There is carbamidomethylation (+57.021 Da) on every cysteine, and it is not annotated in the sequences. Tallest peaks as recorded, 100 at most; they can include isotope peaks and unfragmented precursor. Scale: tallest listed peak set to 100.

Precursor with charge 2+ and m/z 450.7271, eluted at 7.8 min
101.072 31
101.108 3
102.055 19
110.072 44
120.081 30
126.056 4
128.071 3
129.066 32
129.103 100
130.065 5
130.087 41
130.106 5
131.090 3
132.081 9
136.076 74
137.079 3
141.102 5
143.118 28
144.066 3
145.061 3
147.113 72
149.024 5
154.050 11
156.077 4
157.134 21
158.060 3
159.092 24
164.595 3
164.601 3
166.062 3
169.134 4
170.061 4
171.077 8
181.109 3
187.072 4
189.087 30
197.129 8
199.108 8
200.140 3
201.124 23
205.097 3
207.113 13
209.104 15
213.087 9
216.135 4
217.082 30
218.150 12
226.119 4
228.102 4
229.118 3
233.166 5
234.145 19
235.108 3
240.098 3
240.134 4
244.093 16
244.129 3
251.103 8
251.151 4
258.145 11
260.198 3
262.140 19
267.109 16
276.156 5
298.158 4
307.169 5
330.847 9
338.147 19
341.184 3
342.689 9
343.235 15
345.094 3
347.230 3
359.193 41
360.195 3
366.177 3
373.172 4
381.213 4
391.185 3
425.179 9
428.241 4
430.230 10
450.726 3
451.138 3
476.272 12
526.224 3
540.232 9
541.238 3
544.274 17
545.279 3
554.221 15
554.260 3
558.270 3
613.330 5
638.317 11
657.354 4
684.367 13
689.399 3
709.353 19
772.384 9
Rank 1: GADINAPDK
P(correct): 99%
Modifications: none; Monoisotopic mass: 899.4349 Da; Error: +5.3 ppm; Share of listed intensity explained: 35%; Protein: Myotrophin (Mtpn, P62774); Position in protein: 58-66; Taxon: Mus musculus; Measured neutral mass: 899.440 Da; Residues the ladder does not order: G1-A2
Fragment assignments: 147.113: y1, 262.140: y2, 359.193: y3, 430.230: y4, 544.274: y5, 657.354: y6, 772.384: y7, 129.066: b2, 244.093: b3, 129.103: y1-H2O, 130.087: y1-NH3, 244.129: y2-H2O, 341.184: y3-H2O, 101.072: a2, 450.726: precursor^2, 101.108: immonium K, 130.106: y1-H2O iso1, 131.090: y1-NH3 iso1, 360.195: y3 iso1, 545.279: y5 iso1

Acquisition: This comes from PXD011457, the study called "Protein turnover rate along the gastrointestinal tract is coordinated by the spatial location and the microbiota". Sample organism: Mus musculus. Recorded for this sample: fraction: SAX fraction pH 3. Proteins were proteolysed with trypsin. Fragmentation method: HCD.